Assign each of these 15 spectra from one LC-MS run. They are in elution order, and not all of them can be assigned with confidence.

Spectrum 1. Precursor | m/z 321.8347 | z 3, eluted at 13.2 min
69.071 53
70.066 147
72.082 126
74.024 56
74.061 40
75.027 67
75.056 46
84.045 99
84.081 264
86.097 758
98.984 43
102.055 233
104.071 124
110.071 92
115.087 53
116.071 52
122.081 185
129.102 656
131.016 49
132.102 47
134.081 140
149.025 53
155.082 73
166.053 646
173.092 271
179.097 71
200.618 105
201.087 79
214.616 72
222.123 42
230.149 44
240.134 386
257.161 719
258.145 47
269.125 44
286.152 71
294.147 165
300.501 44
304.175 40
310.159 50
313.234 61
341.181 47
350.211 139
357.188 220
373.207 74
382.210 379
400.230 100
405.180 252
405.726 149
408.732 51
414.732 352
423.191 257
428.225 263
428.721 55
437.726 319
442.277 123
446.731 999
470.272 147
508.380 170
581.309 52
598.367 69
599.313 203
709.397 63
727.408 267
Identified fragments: 166.053 [y1 +M[+15.9949]], 294.147 [y2 +K], 423.191 [y3 +E], 382.210 [y6++ +RAI], 446.731 [y7++ +E], 201.087 [b2 +AE], 357.188 [b3 +R], 179.097 [b3++], 428.225 [b4 +A], 214.616 [b4++], 230.149 [y2-CH4SO], 405.180 [y3-H2O], 350.211 [y6-CH4SO++], 373.207 [y6-H2O++], 414.732 [y7-CH4SO++], 437.726 [y7-H2O++], 173.092 [a2], 400.230 [a4], 300.501 [parent-CH4SO+++], 240.134 [EK-H2O internal], 258.145 [EK internal], 286.152 [ER internal], 470.272 [ERAI internal], 84.045 [immonium E-H2O], 84.081 [immonium K-NH3], 86.097 [immonium L/I], 102.055 [immonium E]
Top candidate: AERAIEKM[+15.9949]
ID confidence: firm
Calculated monoisotopic mass: 962.4855 Da | Share of listed intensity explained: 60%

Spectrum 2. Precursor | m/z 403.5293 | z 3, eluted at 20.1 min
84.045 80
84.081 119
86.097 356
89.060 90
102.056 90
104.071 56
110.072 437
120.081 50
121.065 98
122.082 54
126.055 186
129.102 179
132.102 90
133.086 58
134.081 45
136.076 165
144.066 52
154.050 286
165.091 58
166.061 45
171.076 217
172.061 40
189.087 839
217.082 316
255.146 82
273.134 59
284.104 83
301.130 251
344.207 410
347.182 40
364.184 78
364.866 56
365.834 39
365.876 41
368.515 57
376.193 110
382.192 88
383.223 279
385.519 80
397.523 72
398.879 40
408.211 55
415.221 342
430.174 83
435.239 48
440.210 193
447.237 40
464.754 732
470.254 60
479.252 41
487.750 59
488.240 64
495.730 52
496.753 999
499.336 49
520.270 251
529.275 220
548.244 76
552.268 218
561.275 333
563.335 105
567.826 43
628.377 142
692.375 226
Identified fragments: 132.102 [y1 +L], 435.239 [y3 +RM[+15.9949]], 563.335 [y4 +K], 692.375 [y5 +E], 415.221 [y6++ +H], 496.753 [y7++ +Y], 561.275 [y8++ +E], 217.082 [b2 +SE], 499.336 [y4-CH4SO], 628.377 [y5-CH4SO], 383.223 [y6-CH4SO++], 464.754 [y7-CH4SO++], 487.750 [y7-H2O++], 488.240 [y7-NH3++], 529.275 [y8-CH4SO++], 552.268 [y8-H2O++], 189.087 [a2], 397.523 [parent-H2O+++], 273.134 [YH-CO internal], 301.130 [YH internal], 430.174 [EYH internal], 84.045 [immonium E-H2O], 84.081 [immonium K-NH3], 86.097 [immonium L/I], 102.056 [immonium E], 110.072 [immonium H], 136.076 [immonium Y]
Top candidate: SEYHEKRM[+15.9949]L
ID confidence: firm
Calculated monoisotopic mass: 1207.5656 Da | Share of listed intensity explained: 66%

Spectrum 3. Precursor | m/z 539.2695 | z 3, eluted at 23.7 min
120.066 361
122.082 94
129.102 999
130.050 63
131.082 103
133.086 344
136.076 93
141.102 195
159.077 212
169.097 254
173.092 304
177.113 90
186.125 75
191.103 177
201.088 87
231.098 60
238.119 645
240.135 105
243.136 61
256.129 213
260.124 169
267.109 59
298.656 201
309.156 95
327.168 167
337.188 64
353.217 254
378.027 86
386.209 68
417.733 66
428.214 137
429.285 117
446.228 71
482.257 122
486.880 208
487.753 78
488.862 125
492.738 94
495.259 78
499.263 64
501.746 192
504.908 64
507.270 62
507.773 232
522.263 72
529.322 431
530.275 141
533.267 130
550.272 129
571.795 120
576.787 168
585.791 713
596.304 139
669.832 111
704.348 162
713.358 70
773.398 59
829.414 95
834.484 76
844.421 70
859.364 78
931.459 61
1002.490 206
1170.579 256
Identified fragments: no assignments
Top candidate: none found

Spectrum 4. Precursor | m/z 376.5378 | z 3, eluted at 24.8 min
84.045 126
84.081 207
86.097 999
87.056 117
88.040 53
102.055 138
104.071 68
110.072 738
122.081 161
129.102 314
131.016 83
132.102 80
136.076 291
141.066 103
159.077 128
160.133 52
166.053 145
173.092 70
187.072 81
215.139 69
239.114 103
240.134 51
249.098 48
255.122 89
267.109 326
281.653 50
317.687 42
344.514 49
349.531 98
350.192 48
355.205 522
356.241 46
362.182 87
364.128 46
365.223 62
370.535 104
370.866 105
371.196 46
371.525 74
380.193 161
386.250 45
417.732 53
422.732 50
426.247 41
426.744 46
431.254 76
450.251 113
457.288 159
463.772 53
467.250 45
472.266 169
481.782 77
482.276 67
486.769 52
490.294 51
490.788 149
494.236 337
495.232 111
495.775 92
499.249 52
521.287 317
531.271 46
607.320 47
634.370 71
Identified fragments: 166.053 [y1 +M[+15.9949]], 450.251 [y3 +RK], 521.287 [y4 +A], 634.370 [y5 +L], 317.687 [y5++], 431.254 [y7++ +LN], 495.775 [y8++ +E], 267.109 [b2 +HE], 380.193 [b3 +L], 494.236 [b4 +N], 607.320 [b5 +L], 417.732 [b7++ +AR], 481.782 [b8++ +K], 386.250 [y3-CH4SO], 457.288 [y4-CH4SO], 463.772 [y8-CH4SO++], 486.769 [y8-H2O++], 249.098 [b2-H2O], 362.182 [b3-H2O], 239.114 [a2], 355.205 [parent-CH4SO+++], 370.535 [parent-H2O+++], 370.866 [parent-NH3+++], 356.241 [ARK internal], 84.045 [immonium E-H2O], 84.081 [immonium K-NH3], 86.097 [immonium L/I], 87.056 [immonium N], 102.055 [immonium E], 110.072 [immonium H]
Top candidate: HELNLARKM[+15.9949]
ID confidence: firm
Calculated monoisotopic mass: 1126.5917 Da | Share of listed intensity explained: 65%

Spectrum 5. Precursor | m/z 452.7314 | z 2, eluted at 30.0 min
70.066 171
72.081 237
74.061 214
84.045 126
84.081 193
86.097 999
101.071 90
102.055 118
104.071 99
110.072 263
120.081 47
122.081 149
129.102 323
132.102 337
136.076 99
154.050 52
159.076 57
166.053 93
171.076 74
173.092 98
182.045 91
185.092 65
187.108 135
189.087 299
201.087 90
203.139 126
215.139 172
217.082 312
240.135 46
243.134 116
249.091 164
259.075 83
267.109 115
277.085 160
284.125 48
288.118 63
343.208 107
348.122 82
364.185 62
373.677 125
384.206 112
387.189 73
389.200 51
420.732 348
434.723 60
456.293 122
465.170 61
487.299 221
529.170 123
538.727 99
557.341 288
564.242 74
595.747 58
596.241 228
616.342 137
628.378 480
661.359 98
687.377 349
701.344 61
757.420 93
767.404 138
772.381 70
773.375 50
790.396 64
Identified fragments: no assignments
Top candidate: unassigned

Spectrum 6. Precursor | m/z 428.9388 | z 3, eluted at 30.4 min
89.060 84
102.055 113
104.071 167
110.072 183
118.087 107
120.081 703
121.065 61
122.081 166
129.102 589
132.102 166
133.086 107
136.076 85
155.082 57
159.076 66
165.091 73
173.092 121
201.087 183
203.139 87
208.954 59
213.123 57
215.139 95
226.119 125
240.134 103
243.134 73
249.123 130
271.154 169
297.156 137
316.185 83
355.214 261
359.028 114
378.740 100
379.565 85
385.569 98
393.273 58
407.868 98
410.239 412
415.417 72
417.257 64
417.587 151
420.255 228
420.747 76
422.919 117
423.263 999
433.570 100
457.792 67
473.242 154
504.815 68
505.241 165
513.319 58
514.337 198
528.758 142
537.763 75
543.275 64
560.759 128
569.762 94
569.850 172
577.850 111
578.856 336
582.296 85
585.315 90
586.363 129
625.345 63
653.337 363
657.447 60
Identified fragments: 132.102 [y1 +L], 657.447 [y5], 393.273 [y6++ +K], 457.792 [y7++ +E], 514.337 [y8++ +I], 578.856 [y9++ +E], 513.319 [b8++], 243.134 [y2-NH3], 569.850 [y9-H2O++], 240.134 [b2-H2O], 504.815 [b8-NH3++], 423.263 [parent-NH3+++], 102.055 [immonium E]
Top candidate: KEIEKLRKQL
ID confidence: good
Calculated monoisotopic mass: 1283.7925 Da | Share of listed intensity explained: 25%

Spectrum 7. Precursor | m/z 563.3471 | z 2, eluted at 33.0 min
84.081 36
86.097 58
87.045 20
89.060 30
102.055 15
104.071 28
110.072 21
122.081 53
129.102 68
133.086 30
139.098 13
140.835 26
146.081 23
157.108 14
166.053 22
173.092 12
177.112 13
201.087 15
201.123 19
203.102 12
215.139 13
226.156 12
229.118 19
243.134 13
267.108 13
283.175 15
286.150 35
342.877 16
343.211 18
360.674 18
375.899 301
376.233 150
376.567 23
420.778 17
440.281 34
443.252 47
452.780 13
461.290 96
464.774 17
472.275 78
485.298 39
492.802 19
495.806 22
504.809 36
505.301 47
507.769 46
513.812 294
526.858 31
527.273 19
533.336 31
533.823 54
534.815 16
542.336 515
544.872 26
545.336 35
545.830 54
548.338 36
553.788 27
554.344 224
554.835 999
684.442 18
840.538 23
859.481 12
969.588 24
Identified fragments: 684.442 [y6], 840.538 [y7 +R], 420.778 [y7++], 969.588 [y8 +E], 485.298 [y8++], 286.150 [b2 +RE], 461.290 [b7++], 504.809 [b8++ +S], 343.211 [y3-H2O], 452.780 [b7-NH3++], 495.806 [b8-H2O++], 554.344 [parent-H2O++], 554.835 [parent-NH3++], 86.097 [immonium L/I], 102.055 [immonium E]
Top candidate: RERIIPRSV
ID confidence: good
Calculated monoisotopic mass: 1124.6778 Da | Share of listed intensity explained: 40%

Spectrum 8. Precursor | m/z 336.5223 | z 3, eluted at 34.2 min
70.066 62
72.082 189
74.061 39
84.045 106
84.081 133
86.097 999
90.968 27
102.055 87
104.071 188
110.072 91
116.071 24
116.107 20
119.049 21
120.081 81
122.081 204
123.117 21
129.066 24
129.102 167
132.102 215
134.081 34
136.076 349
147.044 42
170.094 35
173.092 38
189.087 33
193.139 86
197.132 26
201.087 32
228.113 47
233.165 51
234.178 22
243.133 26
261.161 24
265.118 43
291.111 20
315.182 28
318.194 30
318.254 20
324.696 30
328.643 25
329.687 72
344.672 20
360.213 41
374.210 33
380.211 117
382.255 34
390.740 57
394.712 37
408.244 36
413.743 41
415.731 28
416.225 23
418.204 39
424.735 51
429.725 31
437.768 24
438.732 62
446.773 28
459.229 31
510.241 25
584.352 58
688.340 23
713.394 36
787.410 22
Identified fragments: 132.102 [y1 +L], 374.210 [b6++], 438.732 [b7++ +E], 243.133 [y2-H2O], 413.743 [y7-H2O++], 329.687 [b5-H2O++], 429.725 [b7-H2O++], 265.118 [a2], 173.092 [AE-CO internal], 201.087 [AE internal], 72.082 [immonium V], 84.045 [immonium E-H2O], 84.081 [immonium K-NH3], 86.097 [immonium L/I], 102.055 [immonium E], 136.076 [immonium Y]
Top candidate: YERKVAEL
ID confidence: fair

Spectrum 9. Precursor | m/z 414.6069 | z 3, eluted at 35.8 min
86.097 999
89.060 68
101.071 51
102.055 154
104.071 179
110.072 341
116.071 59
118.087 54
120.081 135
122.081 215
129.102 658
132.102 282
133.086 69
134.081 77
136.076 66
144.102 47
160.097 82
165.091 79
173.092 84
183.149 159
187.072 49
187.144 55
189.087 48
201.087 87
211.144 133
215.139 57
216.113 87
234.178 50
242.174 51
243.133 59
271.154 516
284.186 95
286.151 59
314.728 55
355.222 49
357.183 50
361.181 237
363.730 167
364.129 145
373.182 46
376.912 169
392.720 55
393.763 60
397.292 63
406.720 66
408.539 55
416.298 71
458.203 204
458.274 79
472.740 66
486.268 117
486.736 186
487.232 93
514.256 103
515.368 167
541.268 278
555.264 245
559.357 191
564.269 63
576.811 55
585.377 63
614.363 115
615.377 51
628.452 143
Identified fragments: 132.102 [y1 +L], 416.298 [y3 +KR], 515.368 [y4 +V], 628.452 [y5 +L], 314.728 [y5++], 286.151 [b2 +RE], 373.182 [b3 +S], 486.268 [b4 +I], 614.363 [b5 +K], 355.222 [b6-H2O++], 458.274 [a4], 86.097 [immonium L/I], 102.055 [immonium E]
Top candidate: RESIKLVKRL
ID confidence: firm
Calculated monoisotopic mass: 1240.7979 Da | Share of listed intensity explained: 27%

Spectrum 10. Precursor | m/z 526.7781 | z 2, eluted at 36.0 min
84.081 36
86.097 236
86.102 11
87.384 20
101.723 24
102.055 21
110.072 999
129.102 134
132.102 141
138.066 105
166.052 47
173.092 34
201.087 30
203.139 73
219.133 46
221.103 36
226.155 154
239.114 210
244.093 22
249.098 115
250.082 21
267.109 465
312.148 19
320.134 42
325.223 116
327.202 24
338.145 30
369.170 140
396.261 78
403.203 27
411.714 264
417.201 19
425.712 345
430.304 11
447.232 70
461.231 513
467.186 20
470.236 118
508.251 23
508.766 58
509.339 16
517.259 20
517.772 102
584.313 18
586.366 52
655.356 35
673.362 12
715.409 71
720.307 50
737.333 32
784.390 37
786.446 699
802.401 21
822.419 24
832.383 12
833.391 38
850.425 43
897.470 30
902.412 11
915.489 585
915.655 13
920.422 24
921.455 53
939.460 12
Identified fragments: 132.102 [y1 +L], 203.139 [y2 +A], 586.366 [y5 +RNI], 715.409 [y6 +E], 786.446 [y7 +A], 915.489 [y8 +E], 267.109 [b2 +HE], 338.145 [b3 +A], 467.186 [b4 +E], 312.148 [b5++ +R], 737.333 [b6 +N], 369.170 [b6++], 425.712 [b7++ +I], 921.455 [b8 +A], 461.231 [b8++], 897.470 [y8-H2O], 249.098 [b2-H2O], 320.134 [b3-H2O], 720.307 [b6-NH3], 833.391 [b7-NH3], 417.201 [b7-NH3++], 239.114 [a2], 517.772 [parent-H2O++], 173.092 [EA-CO internal], 201.087 [EA internal], 86.097 [immonium L/I], 102.055 [immonium E], 110.072 [immonium H]
Top candidate: HEAERNIAL
ID confidence: firm
Calculated monoisotopic mass: 1051.5411 Da | Share of listed intensity explained: 75%

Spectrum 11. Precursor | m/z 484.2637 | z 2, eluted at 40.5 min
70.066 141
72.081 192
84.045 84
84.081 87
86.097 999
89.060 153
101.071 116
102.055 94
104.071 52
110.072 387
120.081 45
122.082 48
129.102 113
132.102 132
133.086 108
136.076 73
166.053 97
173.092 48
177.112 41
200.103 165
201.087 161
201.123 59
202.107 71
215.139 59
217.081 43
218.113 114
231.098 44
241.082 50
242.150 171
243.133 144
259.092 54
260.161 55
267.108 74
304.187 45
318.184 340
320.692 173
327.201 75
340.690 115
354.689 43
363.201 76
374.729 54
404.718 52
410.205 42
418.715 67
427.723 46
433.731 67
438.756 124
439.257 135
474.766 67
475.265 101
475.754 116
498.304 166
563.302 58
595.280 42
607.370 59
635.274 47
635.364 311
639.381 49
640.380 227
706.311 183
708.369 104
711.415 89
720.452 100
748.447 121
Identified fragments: 132.102 [y1 +L], 260.161 [y2 +Q], 267.108 [b2 +HE], 595.280 [b5 +KEA], 708.369 [b6 +L], 354.689 [b6++], 418.715 [b7++ +Q], 242.150 [y2-H2O], 243.133 [y2-NH3], 410.205 [b7-NH3++], 475.265 [parent-H2O++], 475.754 [parent-NH3++], 84.045 [immonium E-H2O], 84.081 [immonium K-NH3], 86.097 [immonium L/I], 101.071 [immonium Q], 102.055 [immonium E], 110.072 [immonium H]
Top candidate: HEKEALQL
ID confidence: good
Calculated monoisotopic mass: 966.5134 Da | Share of listed intensity explained: 38%

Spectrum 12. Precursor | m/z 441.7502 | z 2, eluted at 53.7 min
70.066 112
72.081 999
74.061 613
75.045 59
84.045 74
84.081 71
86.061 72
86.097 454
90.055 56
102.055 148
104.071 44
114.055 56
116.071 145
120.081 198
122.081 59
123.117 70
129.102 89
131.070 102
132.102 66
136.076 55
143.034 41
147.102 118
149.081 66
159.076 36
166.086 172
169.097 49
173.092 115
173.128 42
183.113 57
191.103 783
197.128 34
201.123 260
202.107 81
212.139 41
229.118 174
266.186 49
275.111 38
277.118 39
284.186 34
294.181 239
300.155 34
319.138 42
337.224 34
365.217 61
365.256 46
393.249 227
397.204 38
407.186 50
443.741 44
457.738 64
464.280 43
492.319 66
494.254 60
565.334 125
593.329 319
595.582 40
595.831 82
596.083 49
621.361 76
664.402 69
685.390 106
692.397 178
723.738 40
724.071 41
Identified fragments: 90.055 [y1 +A], 191.103 [y2 +T], 229.118 [b2 +VE], 300.155 [b3 +A], 397.204 [b4 +P], 593.329 [b6 +PV], 692.397 [b7 +V], 173.092 [y2-H2O], 565.334 [y6-H2O], 201.123 [a2], 664.402 [a7], 169.097 [AP internal], 197.128 [PV internal], 294.181 [PPV internal], 365.217 [APPV internal], 393.249 [PPVV internal], 70.066 [immonium P], 72.081 [immonium V], 74.061 [immonium T], 84.045 [immonium E-H2O], 102.055 [immonium E]
Top candidate: VEAPPVVTA
ID confidence: firm
Calculated monoisotopic mass: 881.4858 Da | Share of listed intensity explained: 59%

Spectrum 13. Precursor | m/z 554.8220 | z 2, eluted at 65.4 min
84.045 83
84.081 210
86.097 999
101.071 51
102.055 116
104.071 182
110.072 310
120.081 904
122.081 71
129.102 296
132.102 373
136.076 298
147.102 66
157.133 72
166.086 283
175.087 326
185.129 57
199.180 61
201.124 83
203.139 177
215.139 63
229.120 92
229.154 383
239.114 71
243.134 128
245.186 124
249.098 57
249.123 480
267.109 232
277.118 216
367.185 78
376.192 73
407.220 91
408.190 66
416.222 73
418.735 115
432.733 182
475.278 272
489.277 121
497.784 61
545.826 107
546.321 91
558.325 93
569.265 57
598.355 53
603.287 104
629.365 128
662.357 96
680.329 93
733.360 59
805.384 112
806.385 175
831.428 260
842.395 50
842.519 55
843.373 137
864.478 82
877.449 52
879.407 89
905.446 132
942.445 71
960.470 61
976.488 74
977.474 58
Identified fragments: 132.102 [y1 +L], 245.186 [y2 +L], 267.109 [b2 +HE], 680.329 [b6], 376.192 [b7++ +A], 432.733 [b8++ +L], 489.277 [b9++ +L], 249.098 [b2-H2O], 733.360 [b7-H2O], 367.185 [b7-H2O++], 239.114 [a2], 84.045 [immonium E-H2O], 84.081 [immonium K-NH3], 86.097 [immonium L/I], 102.055 [immonium E], 110.072 [immonium H]
Top candidate: HEIDGKALLL
ID confidence: firm
Calculated monoisotopic mass: 1107.6288 Da | Share of listed intensity explained: 31%

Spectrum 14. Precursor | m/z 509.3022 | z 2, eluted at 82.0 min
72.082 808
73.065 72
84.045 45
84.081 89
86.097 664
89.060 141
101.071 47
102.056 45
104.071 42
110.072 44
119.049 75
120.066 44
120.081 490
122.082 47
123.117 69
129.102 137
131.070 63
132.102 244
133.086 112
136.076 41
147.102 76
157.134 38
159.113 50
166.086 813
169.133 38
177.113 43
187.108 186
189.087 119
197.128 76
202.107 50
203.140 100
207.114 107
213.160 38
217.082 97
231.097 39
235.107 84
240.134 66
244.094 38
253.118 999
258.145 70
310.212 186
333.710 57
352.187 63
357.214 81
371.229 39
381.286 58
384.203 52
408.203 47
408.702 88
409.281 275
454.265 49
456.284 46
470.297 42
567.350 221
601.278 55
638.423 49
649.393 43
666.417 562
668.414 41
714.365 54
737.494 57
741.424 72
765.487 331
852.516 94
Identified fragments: 166.086 [y1 +F], 253.118 [y2 +S], 352.187 [y3 +V], 258.145 [b2 +KE], 454.265 [b4 +PV], 567.350 [b5 +L], 666.417 [b6 +V], 333.710 [b6++], 765.487 [b7 +V], 852.516 [b8 +S], 235.107 [y2-H2O], 240.134 [b2-H2O], 649.393 [b6-NH3], 638.423 [a6], 737.494 [a7], 159.113 [VS-CO internal], 169.133 [PV-CO internal], 187.108 [VS internal], 197.128 [PV internal], 213.160 [VL internal], 310.212 [PVL internal], 409.281 [PVLV internal], 72.082 [immonium V], 84.045 [immonium E-H2O], 84.081 [immonium K-NH3], 86.097 [immonium L/I], 102.056 [immonium E], 120.081 [immonium F]
Top candidate: KEPVLVVSF
ID confidence: firm
Calculated monoisotopic mass: 1016.5906 Da | Share of listed intensity explained: 72%

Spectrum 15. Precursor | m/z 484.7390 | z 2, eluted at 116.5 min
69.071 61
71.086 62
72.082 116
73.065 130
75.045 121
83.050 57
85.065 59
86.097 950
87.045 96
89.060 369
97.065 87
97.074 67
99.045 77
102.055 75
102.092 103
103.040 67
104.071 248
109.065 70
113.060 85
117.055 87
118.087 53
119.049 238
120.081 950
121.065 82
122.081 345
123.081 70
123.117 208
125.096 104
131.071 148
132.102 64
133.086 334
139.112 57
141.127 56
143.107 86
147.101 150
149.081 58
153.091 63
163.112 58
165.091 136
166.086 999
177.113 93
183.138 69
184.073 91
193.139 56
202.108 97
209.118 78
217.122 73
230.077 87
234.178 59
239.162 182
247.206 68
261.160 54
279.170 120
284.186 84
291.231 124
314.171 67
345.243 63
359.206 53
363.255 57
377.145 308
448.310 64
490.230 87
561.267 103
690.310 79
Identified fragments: 166.086 [y1 +F], 279.170 [y2 +I], 230.077 [b2 +ND], 377.145 [b3 +F], 490.230 [b4 +L], 561.267 [b5 +A], 690.310 [b6 +E], 261.160 [y2-H2O], 314.171 [LAE internal], 86.097 [immonium L/I], 102.055 [immonium E], 120.081 [immonium F]
Top candidate: NDFLAEIF
ID confidence: good
Calculated monoisotopic mass: 967.4651 Da | Share of listed intensity explained: 41%

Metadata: Source organism: Homo sapiens. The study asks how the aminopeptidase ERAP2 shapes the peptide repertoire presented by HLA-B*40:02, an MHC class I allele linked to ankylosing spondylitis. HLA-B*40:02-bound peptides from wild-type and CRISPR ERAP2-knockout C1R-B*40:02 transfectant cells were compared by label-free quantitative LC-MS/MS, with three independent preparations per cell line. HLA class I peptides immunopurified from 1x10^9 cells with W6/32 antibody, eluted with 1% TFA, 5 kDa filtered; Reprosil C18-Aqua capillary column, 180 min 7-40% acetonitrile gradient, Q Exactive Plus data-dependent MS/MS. Experimental condition: strain: HMy2.C1R transfected with HLA-B*40:02; material: B lymphoblastoid cells; extract: HLA class I-bound peptides (W6/32 immunoaffinity, acid elution). No protease was added before measurement. Fragmentation by HCD.